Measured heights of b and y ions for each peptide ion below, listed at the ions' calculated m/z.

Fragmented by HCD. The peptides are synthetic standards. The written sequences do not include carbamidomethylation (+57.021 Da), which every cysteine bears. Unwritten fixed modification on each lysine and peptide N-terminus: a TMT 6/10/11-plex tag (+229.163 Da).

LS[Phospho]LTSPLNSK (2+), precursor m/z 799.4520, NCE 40
343.254:100 <b1>
376.276:69 <y1>
394.247:3 <y5^2>
463.308:65 <y2>
510.253:6 <b2>
577.351:58 <y3>
690.435:9 <y4>
787.488:86 <y5>
874.520:32 <y6>
975.567:22 <y7>
1088.651:8 <y8>

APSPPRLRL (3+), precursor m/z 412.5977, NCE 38
132.102:2 <y1>
288.203:7 <y2>
301.207:96 <b1>
327.724:1 <y5^2>
376.250:13 <y6^2>
398.260:9 <b2>
401.287:7 <y3>
418.253:6 <b6^2>
419.767:3 <y7^2>
468.293:35 <y8^2>
485.292:100 <b3>
654.441:2 <y5>
751.494:3 <y6>
838.526:2 <y7>
935.578:2 <y8>

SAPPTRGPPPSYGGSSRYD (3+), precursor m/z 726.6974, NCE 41
134.045:2 <y1>
297.108:14 <y2>
314.140:6 <y5^2>
317.202:43 <b1>
371.162:4 <y7^2>
388.239:100 <b2>
420.250:29 <b6^2>
448.761:17 <b7^2>
453.209:4 <y3>
485.292:11 <b3>
497.288:12 <b8^2>
540.241:4 <y4>
544.736:3 <y10^2>
545.814:7 <b9^2>
593.262:18 <y11^2>
627.273:2 <y5>
637.856:21 <b11^2>
641.789:5 <y12^2>
683.393:11 <b5>
684.295:3 <y6>
719.388:10 <b12^2>
741.316:13 <y7>
747.899:13 <b13^2>
776.409:10 <b14^2>
819.925:7 <b15^2>
847.400:6 <y16^2>
863.442:9 <b16^2>
895.926:20 <y17^2>
904.380:10 <y8>
931.445:10 <y18^2>
991.412:10 <y9>
1088.464:29 <y10>
1185.517:24 <y11>
1282.570:15 <y12>
1339.591:18 <y13>

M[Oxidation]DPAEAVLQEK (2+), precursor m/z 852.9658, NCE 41
376.276:100 <y1>
377.206:9 <b1>
492.233:20 <b2>
505.318:59 <y2>
633.377:48 <y3>
746.461:55 <y4>
789.365:7 <b5>
845.529:18 <y5>
860.402:9 <b6>
916.567:20 <y6>
959.471:7 <b7>
1045.609:9 <y7>
1072.555:5 <b8>
1116.646:5 <y8>
1213.699:45 <y9>
1328.726:7 <y10>
1329.656:2 <b10>

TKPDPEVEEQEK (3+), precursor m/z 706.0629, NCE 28
344.742:2 <b2^2>
376.276:2 <y1>
450.781:100 <b4^2>
505.318:2 <y2>
563.829:4 <b6^2>
613.363:3 <b7^2>
633.377:2 <y3>
677.885:3 <b8^2>
742.406:3 <b9^2>
762.419:2 <y4>
891.462:2 <y5>
900.555:1 <b4>
990.531:1 <y6>
1216.626:17 <y8>

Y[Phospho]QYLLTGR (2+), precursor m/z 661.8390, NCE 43
175.119:77 <y1>
232.140:38 <y2>
333.188:39 <y3>
446.272:37 <y4>
473.200:46 <b1>
559.356:22 <y5>
601.258:81 <b2>
722.420:15 <y6>
764.322:100 <b3>
850.478:17 <y7>
877.406:52 <b4>
990.490:10 <b5>

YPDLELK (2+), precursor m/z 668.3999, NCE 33
366.247:5 <y4^2>
376.276:22 <y1>
393.234:100 <b1>
472.287:6 <y6^2>
489.360:19 <y2>
490.286:1 <b2>
605.313:37 <b3>
618.402:8 <y3>
718.397:4 <b4>
731.486:32 <y4>
846.513:3 <y5>
847.440:7 <b5>
943.566:56 <y6>
960.524:4 <b6>

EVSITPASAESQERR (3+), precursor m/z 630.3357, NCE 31
166.114:100 <y2^2>
175.119:36 <y1>
294.664:2 <y4^2>
331.220:27 <y2>
338.180:51 <y5^2>
359.213:22 <b1>
402.702:3 <y6^2>
438.220:5 <y7^2>
458.281:12 <b2>
460.263:2 <y3>
481.736:7 <y8^2>
545.313:28 <b3>
565.781:29 <y10^2>
588.321:3 <y4>
672.847:4 <y12^2>
675.353:7 <y5>
716.363:21 <y13^2>
759.445:95 <b5>
765.897:41 <y14^2>
804.396:4 <y6>
857.944:46 <b14^2>
875.433:4 <y7>
962.465:5 <y8>
1033.502:5 <y9>
1085.604:4 <b9>
1130.555:9 <y10>
1214.647:19 <b10>
1231.603:2 <y11>
1301.679:2 <b11>
1558.780:21 <b13>

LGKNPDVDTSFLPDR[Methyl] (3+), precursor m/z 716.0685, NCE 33
189.135:58 <y1>
304.162:8 <y2>
343.254:10 <b1>
379.270:6 <b3^2>
401.214:7 <y3>
436.292:26 <b4^2>
484.818:2 <b5^2>
514.298:6 <y4>
542.332:100 <b6^2>
591.866:12 <b7^2>
649.379:53 <b8^2>
661.367:5 <y5>
699.903:11 <b9^2>
743.419:21 <b10^2>
748.399:7 <y6>
816.953:25 <b11^2>
849.446:23 <y7>
873.496:22 <b12^2>
902.476:13 <y14^2>
964.473:8 <y8>
979.535:23 <b14^2>
1063.542:24 <y9>
1178.569:3 <y10>
1275.622:8 <y11>

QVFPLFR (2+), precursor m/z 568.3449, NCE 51
175.119:50 <y1>
322.187:8 <y2>
340.200:2 <y5^2>
358.229:100 <b1>
435.271:1 <y3>
457.297:90 <b2>
532.324:11 <y4>
604.366:37 <b3>
679.393:5 <y5>
701.418:2 <b4>
778.461:4 <y6>

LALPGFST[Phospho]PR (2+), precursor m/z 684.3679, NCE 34
175.119:9 <y1>
272.172:100 <y2>
343.254:12 <b1>
414.291:19 <b2>
527.375:37 <b3>
624.428:1 <b4>
681.450:3 <b5>
828.518:5 <b6>
841.360:2 <y7>
915.550:2 <b7>

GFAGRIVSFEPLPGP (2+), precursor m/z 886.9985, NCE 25
116.071:6 <y1>
173.092:8 <y2>
270.145:100 <y3>
383.229:1 <y4>
434.260:2 <b2>
480.282:10 <y5>
505.297:2 <b3>
609.324:3 <y6>
647.361:15 <b10^2>
695.888:7 <b11^2>
752.430:55 <b12^2>
800.956:8 <b13^2>
829.467:16 <b14^2>
843.425:2 <y8>
930.572:4 <b7>
1164.673:2 <b9>
1293.715:12 <b10>
1486.805:2 <y14>
1503.852:33 <b12>

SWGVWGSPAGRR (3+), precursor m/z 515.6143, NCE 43
175.119:53 <y1>
194.624:1 <y3^2>
230.143:3 <y4^2>
278.669:26 <y5^2>
317.202:23 <b1>
322.185:7 <y6^2>
331.220:2 <y2>
350.696:6 <y7^2>
388.242:4 <y3>
443.736:7 <y8^2>
459.279:7 <y4>
493.270:2 <y9^2>
503.282:19 <b2>
521.781:3 <y10^2>
556.331:14 <y5>
560.303:100 <b3>
614.820:2 <y11^2>
643.363:4 <y6>
659.371:48 <b4>
685.862:2 <b11^2>
700.385:10 <y7>
845.451:3 <b5>
886.464:5 <y8>
902.472:5 <b6>
989.504:1 <b7>

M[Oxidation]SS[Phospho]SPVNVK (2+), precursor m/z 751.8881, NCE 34
376.276:100 <y1>
377.206:29 <b1>
464.238:10 <b2>
475.344:29 <y2>
589.387:45 <y3>
785.508:65 <y5>
872.540:47 <y6>
1039.539:4 <y7>
1126.571:3 <y8>